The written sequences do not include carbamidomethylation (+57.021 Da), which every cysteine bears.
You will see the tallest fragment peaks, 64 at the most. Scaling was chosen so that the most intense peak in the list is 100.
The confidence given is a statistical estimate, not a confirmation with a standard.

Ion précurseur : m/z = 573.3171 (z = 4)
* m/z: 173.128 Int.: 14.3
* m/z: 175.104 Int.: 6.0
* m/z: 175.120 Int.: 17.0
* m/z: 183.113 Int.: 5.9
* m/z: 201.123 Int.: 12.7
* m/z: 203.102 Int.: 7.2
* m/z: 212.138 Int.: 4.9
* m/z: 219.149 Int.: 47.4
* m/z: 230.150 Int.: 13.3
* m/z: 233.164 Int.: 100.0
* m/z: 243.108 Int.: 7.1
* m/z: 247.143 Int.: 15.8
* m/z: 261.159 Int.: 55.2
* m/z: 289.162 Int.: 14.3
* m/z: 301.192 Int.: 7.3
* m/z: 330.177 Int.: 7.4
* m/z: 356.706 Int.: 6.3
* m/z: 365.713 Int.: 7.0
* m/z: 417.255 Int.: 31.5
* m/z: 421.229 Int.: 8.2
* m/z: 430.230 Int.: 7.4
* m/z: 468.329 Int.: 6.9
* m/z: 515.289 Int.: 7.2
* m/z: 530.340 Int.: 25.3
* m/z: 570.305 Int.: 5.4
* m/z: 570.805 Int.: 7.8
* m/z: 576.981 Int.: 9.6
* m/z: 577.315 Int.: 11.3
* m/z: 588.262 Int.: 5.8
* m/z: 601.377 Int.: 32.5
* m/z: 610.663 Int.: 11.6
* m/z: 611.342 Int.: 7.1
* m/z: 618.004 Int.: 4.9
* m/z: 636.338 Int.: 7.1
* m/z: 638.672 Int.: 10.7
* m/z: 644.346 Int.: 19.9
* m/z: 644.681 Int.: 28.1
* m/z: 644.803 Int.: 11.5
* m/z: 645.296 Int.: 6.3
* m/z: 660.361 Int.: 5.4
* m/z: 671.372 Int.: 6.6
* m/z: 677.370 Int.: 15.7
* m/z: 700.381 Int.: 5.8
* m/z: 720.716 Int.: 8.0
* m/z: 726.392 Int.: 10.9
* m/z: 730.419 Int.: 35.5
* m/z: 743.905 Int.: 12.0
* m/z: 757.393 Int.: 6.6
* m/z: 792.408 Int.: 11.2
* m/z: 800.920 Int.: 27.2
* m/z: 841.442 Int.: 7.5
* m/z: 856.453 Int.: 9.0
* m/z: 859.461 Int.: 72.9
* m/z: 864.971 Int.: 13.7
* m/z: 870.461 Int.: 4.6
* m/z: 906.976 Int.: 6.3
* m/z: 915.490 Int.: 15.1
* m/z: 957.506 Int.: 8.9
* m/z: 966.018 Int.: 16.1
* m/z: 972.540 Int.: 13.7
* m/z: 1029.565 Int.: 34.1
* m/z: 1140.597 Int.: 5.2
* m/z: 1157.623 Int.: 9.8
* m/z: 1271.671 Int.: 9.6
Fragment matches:
* 233.164 = a2+
* 859.461 = y7+
* 261.159 = b2+
* 219.149 = int FV-CO
* 730.419 = y6+
* 1029.565 = y9+
* 601.377 = y5+
* 417.255 = y3+
* 644.681 = y17+++ M+1
* 800.920 = y14++
* 530.340 = y4+
* 644.346 = y17+++
* 175.120 = y1+
* 966.018 = y17++
* 247.143 = int FV
* 677.370 = y18+++
* 915.490 = y16++
* 173.128 = int VT-CO
* 289.162 = y2+
* 864.971 = y15++
* 972.540 = y8+
* 230.150 = int TK
* 201.123 = int VT
* 743.905 = y13++
* 610.663 = y16+++
* 577.315 = y15+++ M+1
* 792.408 = y14-NH3++
* 726.392 = y19+++
* 1157.623 = y10+
* 576.981 = y15+++
* 1271.671 = y11+
* 856.453 = y15-NH3++
* 957.506 = y17-NH3++
* 421.229 = b11+++
* 570.805 = y10-NH3++
* 841.442 = y7-H2O+
* 330.177 = int KNS
* 430.230 = y7++
* 301.192 = y5++
* 203.102 = int TT
* 515.289 = y9++
* 243.108 = int NQ
* 636.338 = y11++
* 365.713 = y6++
* 356.706 = y6-H2O++
* 906.976 = y16-NH3++
* 183.113 = int VT-H2O
* 700.381 = y12++
* 570.305 = y10-H2O++
* 1140.597 = y10-NH3+
* 212.138 = int TK-H2O
Possible identities:
* IFVTTKNSKNQGIEEALKNR (confident, 99%)
Modifications: none; Formula: C99H168N30O32; Error: -2.1 ppm; Share of listed intensity explained: 91%; Source protein: Vinculin (VCL, P18206); Organism: Homo sapiens; Precursor neutral mass: 2289.239 Da

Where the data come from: The sample was taken from Homo sapiens. Conditions of this sample: clinical group: rheumatoid arthritis; material: CD14+ monocytes; method: LC-MS/MS Q Exactive. Enzyme used for proteolysis: trypsin. Dissociation method: HCD.